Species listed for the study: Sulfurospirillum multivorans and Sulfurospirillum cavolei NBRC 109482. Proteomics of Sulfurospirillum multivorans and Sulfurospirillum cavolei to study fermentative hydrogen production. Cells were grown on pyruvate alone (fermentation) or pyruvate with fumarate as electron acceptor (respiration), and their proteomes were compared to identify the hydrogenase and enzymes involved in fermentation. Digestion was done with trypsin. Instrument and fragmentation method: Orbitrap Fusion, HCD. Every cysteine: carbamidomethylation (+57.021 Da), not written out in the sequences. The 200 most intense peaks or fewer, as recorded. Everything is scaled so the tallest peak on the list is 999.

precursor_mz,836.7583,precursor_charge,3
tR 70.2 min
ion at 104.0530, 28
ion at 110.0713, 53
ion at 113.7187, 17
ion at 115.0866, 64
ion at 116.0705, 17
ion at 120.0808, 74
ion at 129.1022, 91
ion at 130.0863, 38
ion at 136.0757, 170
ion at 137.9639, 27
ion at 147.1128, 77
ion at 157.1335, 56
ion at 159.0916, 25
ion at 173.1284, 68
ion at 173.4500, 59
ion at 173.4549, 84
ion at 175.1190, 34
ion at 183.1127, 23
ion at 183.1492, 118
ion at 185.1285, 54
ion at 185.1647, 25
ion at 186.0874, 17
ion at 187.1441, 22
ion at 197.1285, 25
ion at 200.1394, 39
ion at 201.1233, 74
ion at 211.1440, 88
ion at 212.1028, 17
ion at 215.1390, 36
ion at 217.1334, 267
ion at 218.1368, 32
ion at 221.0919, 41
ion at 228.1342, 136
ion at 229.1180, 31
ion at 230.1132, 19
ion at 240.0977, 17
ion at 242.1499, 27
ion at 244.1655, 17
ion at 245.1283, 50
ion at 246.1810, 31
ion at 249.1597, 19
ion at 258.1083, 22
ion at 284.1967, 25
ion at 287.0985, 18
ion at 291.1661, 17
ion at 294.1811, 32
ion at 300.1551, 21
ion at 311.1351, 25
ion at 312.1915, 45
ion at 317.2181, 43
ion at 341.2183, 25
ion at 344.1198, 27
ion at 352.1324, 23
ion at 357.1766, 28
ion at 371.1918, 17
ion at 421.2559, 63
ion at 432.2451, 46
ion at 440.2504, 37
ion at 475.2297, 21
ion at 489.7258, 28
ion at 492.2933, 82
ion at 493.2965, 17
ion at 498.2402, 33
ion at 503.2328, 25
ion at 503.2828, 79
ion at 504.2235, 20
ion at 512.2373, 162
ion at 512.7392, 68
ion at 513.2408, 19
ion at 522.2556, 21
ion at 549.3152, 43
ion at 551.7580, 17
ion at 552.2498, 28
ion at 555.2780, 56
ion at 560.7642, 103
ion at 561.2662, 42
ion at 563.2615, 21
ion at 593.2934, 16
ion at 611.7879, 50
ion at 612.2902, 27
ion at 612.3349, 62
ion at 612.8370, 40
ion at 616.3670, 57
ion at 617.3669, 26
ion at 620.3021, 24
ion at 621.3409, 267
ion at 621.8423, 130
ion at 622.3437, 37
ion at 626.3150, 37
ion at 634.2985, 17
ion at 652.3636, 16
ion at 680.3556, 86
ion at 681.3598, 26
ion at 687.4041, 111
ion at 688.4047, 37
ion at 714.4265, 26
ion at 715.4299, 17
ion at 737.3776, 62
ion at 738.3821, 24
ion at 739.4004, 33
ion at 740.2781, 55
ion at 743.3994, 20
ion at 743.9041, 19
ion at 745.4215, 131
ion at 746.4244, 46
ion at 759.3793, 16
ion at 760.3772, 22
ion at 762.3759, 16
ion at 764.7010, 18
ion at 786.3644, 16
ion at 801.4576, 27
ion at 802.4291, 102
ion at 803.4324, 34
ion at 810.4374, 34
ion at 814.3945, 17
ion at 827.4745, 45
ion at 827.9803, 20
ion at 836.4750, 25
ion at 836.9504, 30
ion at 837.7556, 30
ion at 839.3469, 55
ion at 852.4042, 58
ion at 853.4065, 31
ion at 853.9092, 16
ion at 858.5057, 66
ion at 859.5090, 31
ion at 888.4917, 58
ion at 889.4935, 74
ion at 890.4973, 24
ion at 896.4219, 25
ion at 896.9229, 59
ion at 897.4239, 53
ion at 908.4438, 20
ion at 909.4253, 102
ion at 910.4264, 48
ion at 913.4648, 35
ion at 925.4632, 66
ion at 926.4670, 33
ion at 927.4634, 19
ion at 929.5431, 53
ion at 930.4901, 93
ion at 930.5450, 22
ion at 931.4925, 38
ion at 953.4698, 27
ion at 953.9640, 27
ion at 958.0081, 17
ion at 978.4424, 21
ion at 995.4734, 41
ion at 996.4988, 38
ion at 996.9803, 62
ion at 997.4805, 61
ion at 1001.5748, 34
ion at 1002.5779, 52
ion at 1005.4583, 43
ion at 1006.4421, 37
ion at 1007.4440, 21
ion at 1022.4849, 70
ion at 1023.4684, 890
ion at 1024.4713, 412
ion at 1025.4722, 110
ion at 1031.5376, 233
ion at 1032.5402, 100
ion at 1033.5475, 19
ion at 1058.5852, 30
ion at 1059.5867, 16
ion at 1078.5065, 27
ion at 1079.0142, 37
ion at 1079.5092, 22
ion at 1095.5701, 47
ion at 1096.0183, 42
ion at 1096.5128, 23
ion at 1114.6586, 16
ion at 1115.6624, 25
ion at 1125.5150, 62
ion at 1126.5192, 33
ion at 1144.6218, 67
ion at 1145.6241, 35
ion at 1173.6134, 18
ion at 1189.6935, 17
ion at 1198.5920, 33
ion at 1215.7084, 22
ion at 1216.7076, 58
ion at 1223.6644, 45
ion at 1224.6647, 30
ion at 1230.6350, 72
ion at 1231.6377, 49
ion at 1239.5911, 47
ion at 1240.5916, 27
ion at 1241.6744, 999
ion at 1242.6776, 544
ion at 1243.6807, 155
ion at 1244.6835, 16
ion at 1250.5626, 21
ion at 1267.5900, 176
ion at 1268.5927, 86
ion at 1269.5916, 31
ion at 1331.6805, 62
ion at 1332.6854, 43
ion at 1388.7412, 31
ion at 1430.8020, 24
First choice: AIVHAGMGN(deam)GNPFPLTQDALADAVK [high, 99%]
Theoretical neutral mass: 2507.2479 Da
Backbone bonds with an ion: 23 of 24
Protein: L-asparagine amidohydrolase (ansA, A0AA86AQI4)
Protein positions: 260-284
Taxon: Sulfurospirillum multivorans
Order not fixed by the main ion series: A1-I2
Ion assignments: 104.05 Imm-M, 110.07 Imm-H, 120.08 Imm-F, 129.10 y(1)-H2O, 130.09 y(1)-NH3, 147.11 y(1), 157.13 a(2), 183.15 int. PL-CO, 185.13 b(2), 187.14 int. LT-CO, 197.13 int. LT-H2O, 211.14 int. PL, 212.10 int. NP, 215.14 int. LT, 217.13 int. PF-CO, 218.14 int. PF-CO isotope, 230.11 int. TQ, 245.13 int. PF, 246.18 y(2), 258.11 int. ADA, 284.20 b(3), 287.10 int. N(deam)GN, 294.18 int. PLT-H2O, 300.16 int. DAL, 312.19 int. PLT, 317.22 y(3), 344.12 int. GN(deam)GN, 357.18 int. ADAV, 371.19 int. DALA, 421.26 b(4), 432.25 y(4), 440.25 int. PLTQ, 492.29 b(5), 493.30 b(5) isotope, 503.23 b(11)-H2O^2, 503.28 y(5), 512.24 b(11)^2, 512.74 b(11)^2 isotope, 513.24 b(11)^2 2nd isotope, 549.32 b(6), 551.76 b(12)-H2O^2, 552.25 b(12)-NH3^2, 555.28 int. PLTQD, 560.76 b(12)^2, 561.27 b(12)^2 isotope, 612.33 y(12)-H2O^2, 612.84 y(12)-H2O^2 isotope, 616.37 y(6), 617.37 y(6) isotope, 621.34 y(12)^2, 621.84 y(12)^2 isotope, 622.34 y(12)^2 2nd isotope, 626.32 int. PLTQDA, 634.30 b(13)^2, 652.36 a(7), 680.36 b(7), 681.36 b(7) isotope, 687.40 y(7), 688.40 y(7) isotope, 737.38 b(8), 738.38 b(8) isotope, 743.40 y(14)^2, 743.90 y(14)^2 isotope, 802.43 y(8), 803.43 y(8) isotope, 852.40 b(9), 853.41 b(9) isotope, 909.43 b(10), 910.43 b(10) isotope, 913.46 y(9)-NH3, 930.49 y(9), 931.49 y(9) isotope, 995.47 a(11), 1005.46 b(11)-H2O, 1006.44 b(11)-NH3, 1007.44 b(11)-NH3 isotope, 1023.47 b(11), 1024.47 b(11) isotope, 1025.47 b(11) 2nd isotope, 1031.54 y(10), 1032.54 y(10) isotope, 1033.55 y(10) 2nd isotope, 1144.62 y(11), 1145.62 y(11) isotope, 1223.66 y(12)-H2O, 1224.66 y(12)-H2O isotope, 1239.59 a(13), 1240.59 a(13) isotope, 1241.67 y(12), 1242.68 y(12) isotope, 1243.68 y(12) 2nd isotope, 1244.68 y(12) 3rd isotope, 1250.56 b(13)-NH3, 1267.59 b(13), 1268.59 b(13) isotope, 1269.59 b(13) 2nd isotope, 1388.74 y(13)